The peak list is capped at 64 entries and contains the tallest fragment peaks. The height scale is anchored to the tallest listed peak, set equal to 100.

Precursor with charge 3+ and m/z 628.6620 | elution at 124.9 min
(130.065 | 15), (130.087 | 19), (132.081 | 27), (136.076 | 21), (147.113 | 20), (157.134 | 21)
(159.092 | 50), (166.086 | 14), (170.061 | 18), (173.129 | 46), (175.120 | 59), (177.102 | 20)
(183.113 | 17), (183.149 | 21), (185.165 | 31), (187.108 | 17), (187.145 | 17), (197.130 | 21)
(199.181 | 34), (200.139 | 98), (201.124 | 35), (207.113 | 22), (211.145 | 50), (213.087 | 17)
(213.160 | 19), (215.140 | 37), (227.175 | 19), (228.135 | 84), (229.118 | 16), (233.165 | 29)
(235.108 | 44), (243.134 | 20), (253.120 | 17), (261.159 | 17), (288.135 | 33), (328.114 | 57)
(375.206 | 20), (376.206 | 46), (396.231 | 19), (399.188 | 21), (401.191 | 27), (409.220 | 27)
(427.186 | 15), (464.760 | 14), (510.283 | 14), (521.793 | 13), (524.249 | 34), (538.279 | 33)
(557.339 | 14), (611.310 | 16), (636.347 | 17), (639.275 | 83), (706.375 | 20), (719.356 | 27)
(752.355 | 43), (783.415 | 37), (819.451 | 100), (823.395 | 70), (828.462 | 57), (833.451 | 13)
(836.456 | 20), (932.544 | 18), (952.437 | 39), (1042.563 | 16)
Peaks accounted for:
175.120 y1
409.220 y3
524.249 y4
639.275 y5
752.355 y6
823.395 y7
952.437 y8
538.279 b5
706.375 b7
819.451 b8
932.544 b9
783.415 y14-NH3++
177.102 a2
510.283 a5
136.076 immonium Y
Proposed peptide: FGPHVPALLEAIDDAYR - 99%
Mods: none
Elemental formula: C87H130N22O25
Calculated mass: 1882.9577 Da
Precursor mass error: +3.4 ppm
Share of listed intensity explained: 31%
Source protein: Structural maintenance of chromosomes protein 6 (Smc6, Q924W5)
Order taken from the database: F1-V5, P6-A7, A15-Y16

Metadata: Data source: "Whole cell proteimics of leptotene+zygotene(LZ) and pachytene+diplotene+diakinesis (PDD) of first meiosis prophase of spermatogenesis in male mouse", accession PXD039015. The sample was taken from Mus musculus. Enzymatic digestion was performed using trypsin. Precursors were fragmented using HCD; instrument: Q Exactive Plus.